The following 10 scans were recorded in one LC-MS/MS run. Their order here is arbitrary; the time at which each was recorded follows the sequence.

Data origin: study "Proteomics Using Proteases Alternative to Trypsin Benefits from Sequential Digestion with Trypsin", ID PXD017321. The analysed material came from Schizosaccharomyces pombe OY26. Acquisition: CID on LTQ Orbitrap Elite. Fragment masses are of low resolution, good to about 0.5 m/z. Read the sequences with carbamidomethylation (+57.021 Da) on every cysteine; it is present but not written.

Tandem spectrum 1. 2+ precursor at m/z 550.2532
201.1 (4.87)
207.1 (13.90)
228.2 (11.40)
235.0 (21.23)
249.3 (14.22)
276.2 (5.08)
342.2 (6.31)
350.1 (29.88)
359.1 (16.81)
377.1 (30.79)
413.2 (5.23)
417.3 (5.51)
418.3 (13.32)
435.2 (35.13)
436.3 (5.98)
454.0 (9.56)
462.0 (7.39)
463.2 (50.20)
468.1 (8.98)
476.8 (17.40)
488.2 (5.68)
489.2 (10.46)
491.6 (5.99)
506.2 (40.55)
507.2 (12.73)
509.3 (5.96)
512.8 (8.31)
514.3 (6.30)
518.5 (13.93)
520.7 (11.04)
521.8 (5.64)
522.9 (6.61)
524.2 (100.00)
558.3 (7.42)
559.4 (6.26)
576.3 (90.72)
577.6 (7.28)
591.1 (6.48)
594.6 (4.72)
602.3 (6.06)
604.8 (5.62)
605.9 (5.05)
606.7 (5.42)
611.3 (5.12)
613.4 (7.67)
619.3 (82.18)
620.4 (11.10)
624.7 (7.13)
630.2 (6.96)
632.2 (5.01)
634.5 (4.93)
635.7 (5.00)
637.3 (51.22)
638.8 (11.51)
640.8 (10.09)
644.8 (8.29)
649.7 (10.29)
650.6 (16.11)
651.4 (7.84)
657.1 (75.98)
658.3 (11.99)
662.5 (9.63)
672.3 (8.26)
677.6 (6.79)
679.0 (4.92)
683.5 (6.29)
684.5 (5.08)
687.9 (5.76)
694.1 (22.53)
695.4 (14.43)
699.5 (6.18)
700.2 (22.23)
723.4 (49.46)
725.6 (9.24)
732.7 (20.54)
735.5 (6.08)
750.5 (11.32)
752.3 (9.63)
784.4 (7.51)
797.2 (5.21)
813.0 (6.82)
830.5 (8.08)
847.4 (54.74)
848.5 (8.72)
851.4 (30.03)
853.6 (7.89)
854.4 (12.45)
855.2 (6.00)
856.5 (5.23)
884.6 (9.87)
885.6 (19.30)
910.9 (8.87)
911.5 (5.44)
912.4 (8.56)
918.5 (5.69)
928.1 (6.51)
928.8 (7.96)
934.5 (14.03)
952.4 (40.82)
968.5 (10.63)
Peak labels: a2+ = 207.1; b2+ = 235.0; b3+ = 350.1; y3-H2O+ = 359.1; y3+ = 377.1; b4+ = 463.2; y4+ = 524.2; b5-H2O+ = 558.3; b5+ = 576.3; y5+ = 637.3; b6+ = 723.4; y6+ = 750.5; b7+ = 851.4; y8-H2O+ = 918.5; b8-H2O+ = 934.5; b8+ = 952.4
Leading candidate: YADILM[Oxidation]QTE
Confidence: almost certain, 99%
RT (min): 85.1

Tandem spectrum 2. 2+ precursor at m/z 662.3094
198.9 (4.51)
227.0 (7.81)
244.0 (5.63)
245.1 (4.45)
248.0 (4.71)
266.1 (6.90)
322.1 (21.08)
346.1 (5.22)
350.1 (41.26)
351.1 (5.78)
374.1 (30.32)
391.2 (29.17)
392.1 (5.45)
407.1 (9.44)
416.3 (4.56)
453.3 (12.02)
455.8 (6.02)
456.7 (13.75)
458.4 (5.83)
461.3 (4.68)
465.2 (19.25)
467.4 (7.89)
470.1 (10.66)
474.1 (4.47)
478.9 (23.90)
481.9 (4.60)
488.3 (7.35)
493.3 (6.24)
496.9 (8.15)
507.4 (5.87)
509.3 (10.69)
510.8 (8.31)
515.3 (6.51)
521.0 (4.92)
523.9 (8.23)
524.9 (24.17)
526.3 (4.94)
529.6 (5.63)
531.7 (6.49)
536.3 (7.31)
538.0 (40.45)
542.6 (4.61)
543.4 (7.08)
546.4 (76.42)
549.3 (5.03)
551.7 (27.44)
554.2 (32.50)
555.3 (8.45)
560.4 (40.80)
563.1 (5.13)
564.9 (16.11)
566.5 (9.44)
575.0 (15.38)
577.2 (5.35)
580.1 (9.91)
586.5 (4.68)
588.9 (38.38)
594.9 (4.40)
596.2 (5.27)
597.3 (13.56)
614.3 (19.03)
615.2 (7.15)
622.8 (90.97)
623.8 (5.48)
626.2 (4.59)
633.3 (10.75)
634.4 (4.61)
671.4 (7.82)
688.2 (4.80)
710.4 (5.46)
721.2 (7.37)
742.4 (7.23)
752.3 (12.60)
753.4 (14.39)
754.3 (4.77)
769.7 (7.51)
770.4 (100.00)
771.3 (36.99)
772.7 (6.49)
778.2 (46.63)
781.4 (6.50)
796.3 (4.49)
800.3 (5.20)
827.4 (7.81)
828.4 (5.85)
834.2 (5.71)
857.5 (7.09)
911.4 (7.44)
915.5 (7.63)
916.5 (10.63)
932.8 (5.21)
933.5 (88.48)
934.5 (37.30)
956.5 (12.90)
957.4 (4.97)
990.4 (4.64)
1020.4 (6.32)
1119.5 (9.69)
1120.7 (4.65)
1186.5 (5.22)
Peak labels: b2+ = 266.1; y3+ = 391.2; y3+ 13C = 392.1; a4+ = 515.3; b4-NH3+ = 526.3; y4-H2O+ = 536.3; b4+ = 543.4; y4+ = 554.2; y4+ 13C = 555.3; b9++ = 560.4; b10++ = 588.9; b5-NH3+ = 597.3; b5+ = 614.3; b5+ 13C = 615.2; b6+ = 671.4; y6+ = 710.4; a7+ = 742.4; b7-H2O+ = 752.3; b7-NH3+ = 753.4; b7-NH3+ 13C = 754.3; b7+ = 770.4; b7+ 13C = 771.3; y7+ = 781.4; b8-H2O+ = 915.5; b8-NH3+ = 916.5; b8+ = 933.5; b8+ 13C = 934.5; b9+ = 1119.5; b9+ 13C = 1120.7; y10+ = 1186.5
Leading candidate: HKNYAGVYWGE
Confidence: almost certain, 99%
RT (min): 61.7

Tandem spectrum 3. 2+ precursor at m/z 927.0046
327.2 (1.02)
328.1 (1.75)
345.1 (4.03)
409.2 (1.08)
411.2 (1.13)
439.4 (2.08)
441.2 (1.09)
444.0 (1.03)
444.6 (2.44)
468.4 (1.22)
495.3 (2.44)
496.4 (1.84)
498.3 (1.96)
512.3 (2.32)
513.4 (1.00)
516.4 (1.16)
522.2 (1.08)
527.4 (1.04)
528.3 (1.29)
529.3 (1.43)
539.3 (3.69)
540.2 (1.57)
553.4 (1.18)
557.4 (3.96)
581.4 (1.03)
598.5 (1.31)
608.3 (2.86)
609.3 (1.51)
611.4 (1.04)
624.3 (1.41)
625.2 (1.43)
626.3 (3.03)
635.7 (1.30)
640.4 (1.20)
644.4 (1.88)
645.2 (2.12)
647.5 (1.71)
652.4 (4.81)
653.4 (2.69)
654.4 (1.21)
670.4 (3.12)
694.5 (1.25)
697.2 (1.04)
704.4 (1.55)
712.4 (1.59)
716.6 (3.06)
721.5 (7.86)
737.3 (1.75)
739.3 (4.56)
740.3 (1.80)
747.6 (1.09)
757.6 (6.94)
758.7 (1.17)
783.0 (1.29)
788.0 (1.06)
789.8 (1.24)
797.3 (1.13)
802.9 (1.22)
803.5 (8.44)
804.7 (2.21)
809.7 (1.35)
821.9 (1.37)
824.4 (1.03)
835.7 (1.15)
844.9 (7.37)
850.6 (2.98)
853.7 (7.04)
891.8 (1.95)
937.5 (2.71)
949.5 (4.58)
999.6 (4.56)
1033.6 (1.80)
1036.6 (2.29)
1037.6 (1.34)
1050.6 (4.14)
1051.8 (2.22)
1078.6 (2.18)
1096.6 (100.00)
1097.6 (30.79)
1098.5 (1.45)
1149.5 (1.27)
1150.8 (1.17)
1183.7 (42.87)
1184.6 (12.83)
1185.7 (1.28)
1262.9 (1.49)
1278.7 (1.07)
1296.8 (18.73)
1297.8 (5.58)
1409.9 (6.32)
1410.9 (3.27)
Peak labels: b3+ = 345.1; b5-H2O+ = 539.3; b5-H2O+ 13C = 540.2; b5+ = 557.4; b6-H2O+ = 652.4; b6+ = 670.4; y6+ = 716.6; b7+ = 757.6; b7+ 13C = 758.7; y7+ = 803.5; y7+ 13C = 804.7; y9+ = 999.6; b10+ = 1050.6; y10-H2O+ = 1078.6; y10+ = 1096.6; y10+ 13C = 1097.6; y11+ = 1183.7; y11+ 13C = 1184.6; y12+ = 1296.8; y12+ 13C = 1297.8; y13+ = 1409.9; y13+ 13C = 1410.9
Leading candidate: TQDVILSPPVSAERIVE
Confidence: almost certain, 99%
RT (min): 96.2

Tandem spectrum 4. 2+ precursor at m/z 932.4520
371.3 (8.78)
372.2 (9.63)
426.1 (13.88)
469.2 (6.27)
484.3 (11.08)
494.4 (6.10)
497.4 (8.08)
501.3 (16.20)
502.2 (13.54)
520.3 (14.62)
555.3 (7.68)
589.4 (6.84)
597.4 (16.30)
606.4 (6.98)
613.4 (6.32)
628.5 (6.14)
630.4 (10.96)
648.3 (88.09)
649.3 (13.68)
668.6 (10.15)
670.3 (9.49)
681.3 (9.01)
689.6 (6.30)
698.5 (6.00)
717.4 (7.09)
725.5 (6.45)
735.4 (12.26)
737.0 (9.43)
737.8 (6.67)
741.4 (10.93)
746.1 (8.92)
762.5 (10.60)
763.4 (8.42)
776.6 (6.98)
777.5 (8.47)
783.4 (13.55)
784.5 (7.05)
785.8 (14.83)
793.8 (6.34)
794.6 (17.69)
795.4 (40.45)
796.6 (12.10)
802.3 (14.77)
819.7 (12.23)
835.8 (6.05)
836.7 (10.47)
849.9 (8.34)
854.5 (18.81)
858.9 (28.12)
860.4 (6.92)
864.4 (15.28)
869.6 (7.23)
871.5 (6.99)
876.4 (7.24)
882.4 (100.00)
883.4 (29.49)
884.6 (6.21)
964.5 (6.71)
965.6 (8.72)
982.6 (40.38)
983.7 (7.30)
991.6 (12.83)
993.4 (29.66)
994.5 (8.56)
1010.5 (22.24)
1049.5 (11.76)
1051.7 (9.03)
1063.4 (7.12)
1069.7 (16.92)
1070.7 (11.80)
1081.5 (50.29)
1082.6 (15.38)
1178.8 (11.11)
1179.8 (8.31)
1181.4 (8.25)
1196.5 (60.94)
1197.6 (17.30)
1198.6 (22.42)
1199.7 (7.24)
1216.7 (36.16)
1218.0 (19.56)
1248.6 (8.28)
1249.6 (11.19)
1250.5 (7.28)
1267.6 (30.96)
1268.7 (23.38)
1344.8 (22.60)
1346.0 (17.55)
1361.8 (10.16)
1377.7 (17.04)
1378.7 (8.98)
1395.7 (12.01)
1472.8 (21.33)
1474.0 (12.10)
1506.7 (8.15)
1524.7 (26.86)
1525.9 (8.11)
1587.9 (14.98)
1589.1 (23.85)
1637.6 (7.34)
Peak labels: b4+ = 469.2; y4+ = 520.3; b5+ = 597.4; y5+ = 648.3; y5+ 13C = 649.3; b6+ = 668.6; y12++ = 698.5; b7+ = 783.4; b7+ 13C = 784.5; b14++ = 794.6; y6+ = 795.4; y14++ = 819.7; b8+ = 854.5; y7-H2O+ = 864.4; y7+ = 882.4; y7+ 13C = 883.4; b9-H2O+ = 964.5; b9-NH3+ = 965.6; b9+ = 982.6; b9+ 13C = 983.7; y8+ = 1010.5; y9-H2O+ = 1063.4; b10+ = 1069.7; b10+ 13C = 1070.7; y9+ = 1081.5; y9+ 13C = 1082.6; y10+ = 1196.5; y10+ 13C = 1197.6; b11-H2O+ = 1198.6; b11+ = 1216.7; y11-H2O+ = 1249.6; y11+ = 1267.6; y11+ 13C = 1268.7; b12+ = 1344.8; y12-H2O+ = 1377.7; y12-H2O+ 13C = 1378.7; y12+ = 1395.7; b13+ = 1472.8; b13+ 13C = 1474.0; y13-H2O+ = 1506.7; y13+ = 1524.7; b14+ = 1587.9; y14+ = 1637.6
Leading candidate: ILIEQADAQSFKQDEE
Confidence: almost certain, 99%
RT (min): 79.0

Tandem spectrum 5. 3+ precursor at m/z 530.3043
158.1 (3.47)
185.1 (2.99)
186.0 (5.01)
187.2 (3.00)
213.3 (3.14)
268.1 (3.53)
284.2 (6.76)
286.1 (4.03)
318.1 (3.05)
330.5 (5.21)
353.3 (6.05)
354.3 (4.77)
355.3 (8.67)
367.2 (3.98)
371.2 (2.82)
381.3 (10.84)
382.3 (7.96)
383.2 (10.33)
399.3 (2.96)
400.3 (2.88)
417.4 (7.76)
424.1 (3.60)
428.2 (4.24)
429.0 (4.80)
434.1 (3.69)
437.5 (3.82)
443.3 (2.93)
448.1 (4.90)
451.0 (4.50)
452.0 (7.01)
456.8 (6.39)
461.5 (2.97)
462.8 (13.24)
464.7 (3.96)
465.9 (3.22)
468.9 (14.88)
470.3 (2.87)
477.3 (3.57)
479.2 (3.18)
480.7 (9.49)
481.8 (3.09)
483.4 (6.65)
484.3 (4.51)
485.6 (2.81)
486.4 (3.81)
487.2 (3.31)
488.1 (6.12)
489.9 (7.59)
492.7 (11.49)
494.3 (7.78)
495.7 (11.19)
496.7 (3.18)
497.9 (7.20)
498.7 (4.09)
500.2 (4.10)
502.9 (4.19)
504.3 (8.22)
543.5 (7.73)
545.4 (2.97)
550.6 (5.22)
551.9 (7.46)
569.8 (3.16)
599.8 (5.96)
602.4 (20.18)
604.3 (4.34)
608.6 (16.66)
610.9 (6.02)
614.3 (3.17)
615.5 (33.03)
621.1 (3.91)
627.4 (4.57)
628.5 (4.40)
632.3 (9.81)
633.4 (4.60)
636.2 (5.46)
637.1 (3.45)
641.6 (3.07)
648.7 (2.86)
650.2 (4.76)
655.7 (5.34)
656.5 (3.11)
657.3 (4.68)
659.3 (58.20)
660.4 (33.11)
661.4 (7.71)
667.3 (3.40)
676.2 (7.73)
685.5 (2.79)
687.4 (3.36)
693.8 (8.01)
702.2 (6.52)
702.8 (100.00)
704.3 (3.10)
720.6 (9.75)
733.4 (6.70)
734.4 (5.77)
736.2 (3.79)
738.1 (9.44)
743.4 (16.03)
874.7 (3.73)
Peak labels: b2+ = 186.0; y12+++ = 468.9; y13+++ = 492.7; y4+ = 545.4; y10++ = 608.6; b6+ = 615.5; y5+ = 632.3; y5+ 13C = 633.4; y11++ = 659.3; y12++ = 702.8; y6+ = 733.4; y13++ = 738.1; b7+ = 743.4
Leading candidate: NASTIQKLTSKIRE
Confidence: almost certain, 99%
RT (min): 56.3

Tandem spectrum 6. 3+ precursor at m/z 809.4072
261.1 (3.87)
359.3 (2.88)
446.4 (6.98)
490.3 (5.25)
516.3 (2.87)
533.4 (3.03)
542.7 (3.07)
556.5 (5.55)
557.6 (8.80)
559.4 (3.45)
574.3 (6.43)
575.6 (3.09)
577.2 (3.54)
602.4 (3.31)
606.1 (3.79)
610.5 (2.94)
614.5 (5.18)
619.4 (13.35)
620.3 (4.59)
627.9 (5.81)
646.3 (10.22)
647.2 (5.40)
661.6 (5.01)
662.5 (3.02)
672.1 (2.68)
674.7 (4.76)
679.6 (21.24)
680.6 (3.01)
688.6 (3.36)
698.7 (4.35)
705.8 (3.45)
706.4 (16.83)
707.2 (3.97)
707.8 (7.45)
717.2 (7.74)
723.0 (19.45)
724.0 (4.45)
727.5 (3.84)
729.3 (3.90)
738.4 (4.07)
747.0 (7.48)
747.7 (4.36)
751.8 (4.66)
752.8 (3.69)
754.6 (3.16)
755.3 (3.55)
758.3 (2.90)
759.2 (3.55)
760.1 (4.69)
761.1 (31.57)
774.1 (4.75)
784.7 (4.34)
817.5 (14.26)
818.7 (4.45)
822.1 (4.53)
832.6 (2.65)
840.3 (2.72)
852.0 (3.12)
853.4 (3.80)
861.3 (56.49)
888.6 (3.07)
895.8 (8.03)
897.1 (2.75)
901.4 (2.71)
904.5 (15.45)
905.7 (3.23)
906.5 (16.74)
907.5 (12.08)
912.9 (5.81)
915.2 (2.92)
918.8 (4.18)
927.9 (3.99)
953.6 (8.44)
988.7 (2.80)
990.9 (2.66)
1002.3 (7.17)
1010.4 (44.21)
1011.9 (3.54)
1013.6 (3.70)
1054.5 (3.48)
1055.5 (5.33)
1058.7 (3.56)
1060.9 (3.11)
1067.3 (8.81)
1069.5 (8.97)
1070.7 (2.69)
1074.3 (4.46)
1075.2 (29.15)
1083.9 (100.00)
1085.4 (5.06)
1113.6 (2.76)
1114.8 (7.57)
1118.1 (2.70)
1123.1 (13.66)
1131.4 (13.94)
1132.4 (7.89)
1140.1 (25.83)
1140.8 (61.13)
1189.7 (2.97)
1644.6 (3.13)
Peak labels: y2+ = 261.1; b4+ = 446.4; b5+ = 574.3; y5+ = 619.4; y5+ 13C = 620.3; b12++ = 679.6; y6+ = 706.4; y6+ 13C = 707.2; b13++ = 761.1; b14++ = 817.5; b15++ = 861.3; y8-H2O+ = 888.6; b16-H2O++ = 895.8; b16++ = 904.5; y8+ = 906.5; y8+ 13C = 907.5; b18++ = 1010.4; b9+ = 1013.6; y9+ = 1069.5; y9+ 13C = 1070.7; b19++ = 1083.9; b20-H2O++ = 1131.4; b20++ = 1140.1
Leading candidate: GLFKQPIDNVNMYLSSPNFLE
Confidence: almost certain, 99%
RT (min): 119.5

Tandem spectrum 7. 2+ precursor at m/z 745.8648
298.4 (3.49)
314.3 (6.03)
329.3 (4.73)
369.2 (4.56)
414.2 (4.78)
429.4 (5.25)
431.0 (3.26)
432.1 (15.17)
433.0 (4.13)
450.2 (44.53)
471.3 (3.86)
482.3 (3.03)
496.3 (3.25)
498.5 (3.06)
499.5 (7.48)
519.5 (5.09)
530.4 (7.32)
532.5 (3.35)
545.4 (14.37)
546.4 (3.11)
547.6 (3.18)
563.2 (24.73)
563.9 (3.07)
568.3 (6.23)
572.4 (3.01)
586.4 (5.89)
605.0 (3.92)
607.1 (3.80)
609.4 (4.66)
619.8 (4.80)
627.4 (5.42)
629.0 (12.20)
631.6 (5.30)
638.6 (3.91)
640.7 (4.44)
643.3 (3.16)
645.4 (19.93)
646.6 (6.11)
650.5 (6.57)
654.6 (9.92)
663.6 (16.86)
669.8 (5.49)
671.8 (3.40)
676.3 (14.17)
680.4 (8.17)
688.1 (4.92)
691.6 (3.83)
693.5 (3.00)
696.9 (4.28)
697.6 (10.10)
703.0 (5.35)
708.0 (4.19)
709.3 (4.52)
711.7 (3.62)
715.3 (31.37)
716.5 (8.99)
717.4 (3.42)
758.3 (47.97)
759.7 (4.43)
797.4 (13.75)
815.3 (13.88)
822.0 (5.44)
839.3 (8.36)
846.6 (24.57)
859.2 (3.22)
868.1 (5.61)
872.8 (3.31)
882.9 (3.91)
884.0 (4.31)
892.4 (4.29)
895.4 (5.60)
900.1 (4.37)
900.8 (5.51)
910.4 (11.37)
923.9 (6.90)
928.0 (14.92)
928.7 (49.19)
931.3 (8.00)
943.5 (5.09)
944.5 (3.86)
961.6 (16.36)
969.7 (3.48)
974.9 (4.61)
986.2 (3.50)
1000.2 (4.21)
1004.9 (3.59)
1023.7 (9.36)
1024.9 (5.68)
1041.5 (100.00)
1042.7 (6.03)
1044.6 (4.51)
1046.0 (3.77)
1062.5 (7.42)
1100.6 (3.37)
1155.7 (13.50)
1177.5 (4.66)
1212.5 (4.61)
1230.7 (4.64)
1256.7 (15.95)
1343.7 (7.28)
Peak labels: b3+ = 314.3; y4-H2O+ = 432.1; y4-H2O+ 13C = 433.0; y4+ = 450.2; y5-H2O+ = 545.4; y5-H2O+ 13C = 546.4; y5+ = 563.2; b6+ = 645.4; y6+ = 676.3; b7+ = 758.3; b8-H2O+ = 797.4; b8+ = 815.3; y8+ = 846.6; b9-H2O+ = 910.4; b9+ = 928.7; y9-H2O+ = 943.5; y9+ = 961.6; b10-H2O+ = 1023.7; b10-H2O+ 13C = 1024.9; b10+ = 1041.5; b10+ 13C = 1042.7; y10-H2O+ = 1044.6; y10+ = 1062.5; b11+ = 1155.7; y11+ = 1177.5; b12+ = 1256.7; b13+ = 1343.7
Leading candidate: LEADTDLGLINTSE
Confidence: almost certain, 99%
RT (min): 104.8

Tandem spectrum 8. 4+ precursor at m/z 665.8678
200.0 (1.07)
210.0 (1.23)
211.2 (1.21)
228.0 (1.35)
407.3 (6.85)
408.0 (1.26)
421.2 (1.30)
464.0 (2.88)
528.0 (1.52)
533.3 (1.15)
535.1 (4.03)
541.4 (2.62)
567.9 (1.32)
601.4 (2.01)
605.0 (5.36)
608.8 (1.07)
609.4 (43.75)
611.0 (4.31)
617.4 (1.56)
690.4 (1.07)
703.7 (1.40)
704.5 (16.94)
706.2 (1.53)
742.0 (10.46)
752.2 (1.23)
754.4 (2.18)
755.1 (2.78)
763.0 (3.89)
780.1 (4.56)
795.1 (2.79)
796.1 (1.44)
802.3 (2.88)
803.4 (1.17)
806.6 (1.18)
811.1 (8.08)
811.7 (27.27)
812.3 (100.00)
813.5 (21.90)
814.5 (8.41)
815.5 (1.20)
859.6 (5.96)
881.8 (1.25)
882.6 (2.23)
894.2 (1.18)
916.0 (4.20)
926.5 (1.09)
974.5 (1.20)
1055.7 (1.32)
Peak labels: y7++ = 407.3; y8++ = 464.0; y18+++ = 704.5; y19+++ = 742.0; y21+++ = 811.7
Leading candidate: QVPLIYCGVKGYLDKIPVDRVVE
Confidence: almost certain, 99%
RT (min): 103.3

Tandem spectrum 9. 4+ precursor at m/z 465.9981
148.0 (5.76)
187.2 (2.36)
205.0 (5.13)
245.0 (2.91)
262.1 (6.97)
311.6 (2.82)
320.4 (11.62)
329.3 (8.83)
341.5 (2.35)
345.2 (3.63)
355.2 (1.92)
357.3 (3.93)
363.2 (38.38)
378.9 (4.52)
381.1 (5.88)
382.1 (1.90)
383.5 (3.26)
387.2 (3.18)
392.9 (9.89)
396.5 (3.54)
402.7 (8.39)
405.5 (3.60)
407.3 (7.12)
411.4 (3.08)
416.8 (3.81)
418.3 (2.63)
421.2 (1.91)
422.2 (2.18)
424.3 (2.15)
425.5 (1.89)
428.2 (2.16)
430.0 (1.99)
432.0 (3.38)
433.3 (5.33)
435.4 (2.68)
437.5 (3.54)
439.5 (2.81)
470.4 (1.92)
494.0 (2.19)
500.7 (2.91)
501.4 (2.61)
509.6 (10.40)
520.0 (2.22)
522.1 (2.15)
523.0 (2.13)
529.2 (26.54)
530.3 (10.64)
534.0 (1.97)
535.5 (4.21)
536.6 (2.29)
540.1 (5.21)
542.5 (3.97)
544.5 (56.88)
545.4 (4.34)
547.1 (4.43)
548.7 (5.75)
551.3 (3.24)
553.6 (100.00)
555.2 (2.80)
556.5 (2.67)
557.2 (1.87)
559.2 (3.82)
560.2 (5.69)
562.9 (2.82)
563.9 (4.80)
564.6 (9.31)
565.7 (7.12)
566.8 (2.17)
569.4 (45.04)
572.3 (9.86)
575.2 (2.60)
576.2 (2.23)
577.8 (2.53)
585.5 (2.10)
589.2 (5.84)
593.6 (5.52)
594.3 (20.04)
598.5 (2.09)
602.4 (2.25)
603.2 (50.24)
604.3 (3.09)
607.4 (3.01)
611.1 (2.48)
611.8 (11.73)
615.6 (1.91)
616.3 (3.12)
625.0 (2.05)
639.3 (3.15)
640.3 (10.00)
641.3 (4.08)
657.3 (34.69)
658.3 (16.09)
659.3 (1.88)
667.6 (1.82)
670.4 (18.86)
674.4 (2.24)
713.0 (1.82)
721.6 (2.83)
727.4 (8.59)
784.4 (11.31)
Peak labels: y1+ = 148.0; y2+ = 245.0; y5++ = 329.3; b10++ = 509.6; y4+ = 529.2; y4+ 13C = 530.3; b11-H2O++ = 544.5; b11++ = 553.6; y15+++ = 564.6; b16+++ = 572.3; b12-H2O++ or b12-NH3++ = 594.3; b12++ = 603.2; y5+ = 657.3; y5+ 13C = 658.3
Leading candidate: GIAHVSRPISSVQFHPE
Confidence: almost certain, 99%
RT (min): 60.8

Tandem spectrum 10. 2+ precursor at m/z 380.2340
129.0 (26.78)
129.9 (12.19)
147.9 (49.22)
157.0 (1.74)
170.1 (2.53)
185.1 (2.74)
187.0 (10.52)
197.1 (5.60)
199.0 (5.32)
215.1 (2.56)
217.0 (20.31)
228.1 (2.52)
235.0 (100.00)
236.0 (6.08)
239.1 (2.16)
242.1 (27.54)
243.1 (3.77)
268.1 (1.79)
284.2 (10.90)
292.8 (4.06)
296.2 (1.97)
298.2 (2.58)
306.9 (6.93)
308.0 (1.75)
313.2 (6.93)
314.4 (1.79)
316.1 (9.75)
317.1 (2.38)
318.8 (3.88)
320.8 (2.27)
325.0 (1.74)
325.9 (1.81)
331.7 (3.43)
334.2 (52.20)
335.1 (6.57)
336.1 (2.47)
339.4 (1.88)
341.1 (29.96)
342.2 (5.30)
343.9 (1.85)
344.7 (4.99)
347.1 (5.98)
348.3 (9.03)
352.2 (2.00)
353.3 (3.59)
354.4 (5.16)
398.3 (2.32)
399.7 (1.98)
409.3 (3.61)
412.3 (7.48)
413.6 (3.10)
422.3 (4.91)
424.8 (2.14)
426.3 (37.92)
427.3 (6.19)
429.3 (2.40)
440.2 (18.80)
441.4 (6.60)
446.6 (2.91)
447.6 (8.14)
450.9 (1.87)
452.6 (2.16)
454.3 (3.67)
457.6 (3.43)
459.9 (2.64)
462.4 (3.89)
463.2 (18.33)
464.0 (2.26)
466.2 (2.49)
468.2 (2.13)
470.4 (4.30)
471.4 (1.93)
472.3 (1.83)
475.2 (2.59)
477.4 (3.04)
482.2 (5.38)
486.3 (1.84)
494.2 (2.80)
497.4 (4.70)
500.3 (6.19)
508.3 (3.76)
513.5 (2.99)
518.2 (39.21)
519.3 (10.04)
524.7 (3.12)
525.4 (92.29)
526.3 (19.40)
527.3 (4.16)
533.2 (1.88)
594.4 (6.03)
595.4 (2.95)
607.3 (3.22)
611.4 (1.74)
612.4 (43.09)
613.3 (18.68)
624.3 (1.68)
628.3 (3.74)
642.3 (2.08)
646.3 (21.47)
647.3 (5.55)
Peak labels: y1+ = 147.9; y2-H2O+ = 217.0; y2+ = 235.0; b2+ = 242.1; b3+ = 313.2; y3-H2O+ = 316.1; y3+ = 334.2; b4-NH3+ = 409.3; b4+ = 426.3; b4+ 13C = 427.3; y5-H2O+ = 500.3; b5-NH3+ = 508.3; y5+ = 518.2; y5+ 13C = 519.3; b5+ = 525.4; b5+ 13C = 526.3; b6-H2O+ = 594.4; b6+ = 612.4; b6+ 13C = 613.3; y6-H2O+ = 628.3; y6+ = 646.3; y6+ 13C = 647.3
Leading candidate: IKAIVSE
Confidence: almost certain, 99%
RT (min): 50.4